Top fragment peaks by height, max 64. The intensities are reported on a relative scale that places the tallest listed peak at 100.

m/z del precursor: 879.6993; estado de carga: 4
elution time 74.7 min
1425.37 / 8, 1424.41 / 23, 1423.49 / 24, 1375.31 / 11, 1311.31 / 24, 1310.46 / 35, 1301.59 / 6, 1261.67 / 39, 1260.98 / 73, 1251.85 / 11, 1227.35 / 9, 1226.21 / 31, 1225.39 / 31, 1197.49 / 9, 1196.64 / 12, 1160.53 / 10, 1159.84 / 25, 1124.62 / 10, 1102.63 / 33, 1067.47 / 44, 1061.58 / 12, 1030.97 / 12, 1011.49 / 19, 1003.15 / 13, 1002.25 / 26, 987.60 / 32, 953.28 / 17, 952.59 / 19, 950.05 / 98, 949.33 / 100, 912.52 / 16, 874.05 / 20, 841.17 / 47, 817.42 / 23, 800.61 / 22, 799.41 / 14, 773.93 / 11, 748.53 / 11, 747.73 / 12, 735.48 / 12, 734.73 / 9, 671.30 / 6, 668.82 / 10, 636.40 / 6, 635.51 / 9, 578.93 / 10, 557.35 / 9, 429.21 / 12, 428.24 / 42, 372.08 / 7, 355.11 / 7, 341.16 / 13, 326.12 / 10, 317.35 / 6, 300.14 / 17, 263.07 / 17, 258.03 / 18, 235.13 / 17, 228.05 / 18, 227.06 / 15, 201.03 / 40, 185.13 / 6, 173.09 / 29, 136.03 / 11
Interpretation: SLVQENPEVAMDSIVHMTQHISPTQRAEIVR, probability 99%
Error: +0.6 ppm | Bond coverage: 13 of 30 | Protein's organism: Xenopus laevis | Observed mass: 3514.768 Da
Peak identities: a2 = 173.09, y3-H2O^2+ = 185.13, b2 = 201.03, b3 = 300.14, y6^2+ = 372.08, b4 = 428.24, b4 13C = 429.21, b5 = 557.35, y10^2+ = 578.93, y11^2+ or y16^3+ = 635.51, b6 = 671.30, y21^3+ = 817.42, y22^3+ = 841.17, y23^3+ = 874.05, y25^3+ = 949.33, y16^2+ = 952.59, y26^3+ = 987.60, y17^2+ = 1002.25, b10 = 1067.47, y20^2+ = 1159.84, y21^2+ = 1225.39, y22^2+ = 1260.98, y23^2+ = 1310.46, y25^2+ = 1423.49

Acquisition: The material is from Xenopus laevis. Sample conditions: material: egg extract; extract: biotinylated H3.3 N-terminal tail peptide pull-down, streptavidin beads. Proteins were subjected to digestion with trypsin. Spectra from Orbitrap Fusion, fragmentation method HCD. Fragment m/z values are accurate only to about 0.5.